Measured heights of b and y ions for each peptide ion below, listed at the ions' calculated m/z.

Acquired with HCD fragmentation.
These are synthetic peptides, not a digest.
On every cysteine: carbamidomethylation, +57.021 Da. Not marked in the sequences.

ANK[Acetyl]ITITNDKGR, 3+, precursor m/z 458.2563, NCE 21
186.087 150 b2
345.680 140 y6^2
356.193 370 b3
360.235 30 y3
402.222 120 y7^2
452.746 999 y8^2
469.277 50 b4
475.262 10 y4
509.288 929 y9^2
570.325 30 b5
589.305 50 y5
594.341 869 y10^2
599.825 10 b11^2
651.362 130 y11^2
690.353 100 y6
803.437 40 y7
904.485 50 y8

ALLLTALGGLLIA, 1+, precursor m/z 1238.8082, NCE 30
185.128 130 b2
298.213 460 b3
411.297 140 b4
512.344 210 b5
583.381 999 b6
696.465 230 b7
753.487 160 b8
810.508 839 b9
923.592 400 b10
1036.677 110 b11

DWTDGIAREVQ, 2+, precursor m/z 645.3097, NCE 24
147.076 999 y1
246.145 39 y2
302.114 490 b2
403.161 78 b3
458.220 39 b8^2
494.757 59 y9^2
518.188 59 b4
522.741 176 b9^2
531.289 98 y4
572.275 215 b10^2
575.210 59 b5
587.796 39 y10^2
602.326 313 y5
688.294 118 b6
715.410 39 y6
772.431 157 y7
887.458 235 y8
988.506 392 y9
1044.474 196 b9
1143.543 333 b10